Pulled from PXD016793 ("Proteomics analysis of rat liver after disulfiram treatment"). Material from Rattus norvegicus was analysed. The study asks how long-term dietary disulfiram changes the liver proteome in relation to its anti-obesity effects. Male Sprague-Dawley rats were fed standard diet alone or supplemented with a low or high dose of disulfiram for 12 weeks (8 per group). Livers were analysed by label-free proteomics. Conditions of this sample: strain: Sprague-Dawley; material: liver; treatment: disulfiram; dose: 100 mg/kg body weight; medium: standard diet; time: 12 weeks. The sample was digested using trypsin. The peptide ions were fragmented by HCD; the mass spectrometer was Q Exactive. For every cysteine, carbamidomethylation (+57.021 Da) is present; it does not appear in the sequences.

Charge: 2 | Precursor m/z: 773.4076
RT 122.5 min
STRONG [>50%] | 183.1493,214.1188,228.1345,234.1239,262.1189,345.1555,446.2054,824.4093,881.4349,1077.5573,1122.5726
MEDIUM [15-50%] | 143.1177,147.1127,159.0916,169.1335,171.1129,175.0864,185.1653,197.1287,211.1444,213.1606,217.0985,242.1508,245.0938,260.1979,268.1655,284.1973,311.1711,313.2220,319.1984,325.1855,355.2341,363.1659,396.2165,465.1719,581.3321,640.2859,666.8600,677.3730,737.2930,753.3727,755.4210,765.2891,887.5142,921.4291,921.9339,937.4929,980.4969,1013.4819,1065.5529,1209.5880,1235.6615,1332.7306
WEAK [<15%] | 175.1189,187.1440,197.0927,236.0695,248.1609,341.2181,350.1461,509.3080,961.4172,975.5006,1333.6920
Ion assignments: 197.0927 = b2-NH3, 214.1188 = b2, 228.1345 = LGG internal, 236.0695 = y2, 242.1508 = GAI internal, 268.1655 = PLG internal, 311.1711 = b3, 325.1855 = NPL internal, 355.2341 = IALG internal, 446.2054 = y4, 509.3080 = PLGGAI internal, 640.2859 = y6, 666.8600 = y14 2+, 753.3727 = y7, 824.4093 = y8, 937.4929 = y9, 1065.5529 = y11, 1122.5726 = y12, 1235.6615 = y13
Suggested sequence: VNPLGGAIALGHPLGC
How sure: good
Calculated monoisotopic mass: 1544.8133 Da
Mass error: -8.2 ppm
Explained intensity: 35%
Measured neutral mass: 1544.801 Da
Specificity: one end was not made by the enzyme